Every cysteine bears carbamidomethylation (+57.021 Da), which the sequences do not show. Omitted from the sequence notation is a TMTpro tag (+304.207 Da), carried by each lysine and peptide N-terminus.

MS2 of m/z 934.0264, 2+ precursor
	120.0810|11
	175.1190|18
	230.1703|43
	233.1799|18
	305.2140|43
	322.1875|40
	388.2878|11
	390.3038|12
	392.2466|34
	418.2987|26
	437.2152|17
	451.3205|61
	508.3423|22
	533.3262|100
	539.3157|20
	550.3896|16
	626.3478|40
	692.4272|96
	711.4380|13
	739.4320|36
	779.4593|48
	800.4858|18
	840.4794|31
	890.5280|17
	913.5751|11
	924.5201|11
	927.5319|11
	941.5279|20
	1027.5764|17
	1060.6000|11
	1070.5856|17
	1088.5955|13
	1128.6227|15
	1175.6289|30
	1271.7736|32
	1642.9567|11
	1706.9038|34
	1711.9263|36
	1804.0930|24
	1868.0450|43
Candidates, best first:
1. SFSLTTFSPSGK (high)
Modifications: only the fixed ones; Intensity explained: 51%; Observed mass: 1866.038 Da; Termini: one end was not made by the enzyme; Order taken from the database: P9-S10
Marked peaks: Imm-F 120.0810, intact tag 305.2140, b1 392.2466, y1 451.3205, y2 508.3423, b2 539.3157, b3 626.3478, y4 692.4272, a4 711.4380, b4 739.4320, y5 779.4593, b5 840.4794, b6 941.5279, y7 1027.5764, a7 1060.6000, b7-H2O 1070.5856, b7 1088.5955, y8 1128.6227, b8 1175.6289

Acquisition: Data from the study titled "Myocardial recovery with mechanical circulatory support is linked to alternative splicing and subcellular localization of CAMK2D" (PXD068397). The analysed material came from Homo sapiens. Protease used: trypsin. MS instrument: Q Exactive HF-X. Multiply charged fragments may be listed at their singly charged m/z, since the data were charge-deconvoluted.